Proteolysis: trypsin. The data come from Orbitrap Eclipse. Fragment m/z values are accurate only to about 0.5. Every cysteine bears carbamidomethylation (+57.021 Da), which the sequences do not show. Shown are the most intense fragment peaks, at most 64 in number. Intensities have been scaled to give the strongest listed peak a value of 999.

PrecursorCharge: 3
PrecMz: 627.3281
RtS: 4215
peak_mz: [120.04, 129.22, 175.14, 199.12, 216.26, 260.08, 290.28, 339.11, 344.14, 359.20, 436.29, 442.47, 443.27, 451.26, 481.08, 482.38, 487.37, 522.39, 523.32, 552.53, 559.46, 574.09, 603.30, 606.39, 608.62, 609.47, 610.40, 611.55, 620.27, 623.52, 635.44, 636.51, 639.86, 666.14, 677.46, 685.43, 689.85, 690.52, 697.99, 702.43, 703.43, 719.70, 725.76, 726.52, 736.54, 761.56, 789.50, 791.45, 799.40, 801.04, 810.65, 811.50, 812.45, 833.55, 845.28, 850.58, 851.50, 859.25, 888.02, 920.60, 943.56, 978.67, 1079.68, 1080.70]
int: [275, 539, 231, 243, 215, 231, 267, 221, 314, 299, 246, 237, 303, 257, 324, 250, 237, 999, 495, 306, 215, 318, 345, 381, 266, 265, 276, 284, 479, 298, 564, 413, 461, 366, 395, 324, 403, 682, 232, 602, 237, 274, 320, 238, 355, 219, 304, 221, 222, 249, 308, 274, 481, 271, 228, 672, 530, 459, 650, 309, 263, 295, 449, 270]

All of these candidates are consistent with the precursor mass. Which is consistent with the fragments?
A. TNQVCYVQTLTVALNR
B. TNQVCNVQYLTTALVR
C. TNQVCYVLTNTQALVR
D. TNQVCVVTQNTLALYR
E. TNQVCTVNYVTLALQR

The answer is D.

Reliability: 99%
Ions assigned: y1 = 175.14, b2-NH3 = 199.12, b2 = 216.26, b3 = 344.14, b4 = 443.27, y3 = 451.26, y4 = 522.39, b5 = 603.30, b11²⁺ = 623.52, y5 = 635.44, y11²⁺ = 639.86, b6 = 702.43, b6 M+1 = 703.43, y12²⁺ = 719.70, y6 = 736.54, y7 = 850.58, y8 = 978.67, y9 = 1079.68, y9 M+1 = 1080.70